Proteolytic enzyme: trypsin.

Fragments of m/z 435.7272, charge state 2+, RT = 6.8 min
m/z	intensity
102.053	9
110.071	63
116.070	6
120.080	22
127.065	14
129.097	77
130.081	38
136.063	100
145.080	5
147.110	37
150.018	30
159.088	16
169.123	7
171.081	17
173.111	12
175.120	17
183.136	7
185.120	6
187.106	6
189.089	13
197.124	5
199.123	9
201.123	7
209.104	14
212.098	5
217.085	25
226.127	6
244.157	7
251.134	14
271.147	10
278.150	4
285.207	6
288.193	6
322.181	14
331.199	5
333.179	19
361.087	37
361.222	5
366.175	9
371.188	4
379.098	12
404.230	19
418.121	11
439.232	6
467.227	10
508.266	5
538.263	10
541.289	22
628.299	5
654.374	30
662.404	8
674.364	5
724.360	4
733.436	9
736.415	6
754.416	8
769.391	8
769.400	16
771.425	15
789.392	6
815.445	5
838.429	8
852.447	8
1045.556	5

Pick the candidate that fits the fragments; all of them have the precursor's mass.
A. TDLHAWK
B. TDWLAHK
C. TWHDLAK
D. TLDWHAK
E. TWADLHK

A

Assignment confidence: 98%
Peak assignments:
m/z 110.07: imm(H)
m/z 147.11: y1
m/z 654.37: y5
m/z 217.09: b2
m/z 541.29: y4
m/z 404.23: y3
m/z 769.40: y6
m/z 189.09: a2
m/z 467.23: b4
m/z 271.15: y4^2
m/z 538.26: b5
m/z 439.23: a4
m/z 508.27: internal LHAW